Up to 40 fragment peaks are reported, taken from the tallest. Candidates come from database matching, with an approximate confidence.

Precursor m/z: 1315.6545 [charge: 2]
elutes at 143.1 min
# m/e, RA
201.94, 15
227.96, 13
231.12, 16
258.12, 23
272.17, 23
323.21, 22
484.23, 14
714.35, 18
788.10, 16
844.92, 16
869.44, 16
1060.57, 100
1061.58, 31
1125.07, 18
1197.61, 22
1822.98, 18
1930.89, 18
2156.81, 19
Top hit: WALDDVVMSSEVTHPPKDFESLK
Confidence: weak
Also possible: none
Marked peaks: {"b2": 258.12, "internal PPK": 323.21, "y9": 1060.57, "y10": 1197.61}

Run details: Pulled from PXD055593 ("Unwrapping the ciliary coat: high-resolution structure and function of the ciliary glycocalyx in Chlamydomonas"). The analysed material came from Chlamydomonas reinhardtii. The protease here was trypsin. The measurements used Q Exactive HF as the mass spectrometer and HCD for fragmentation.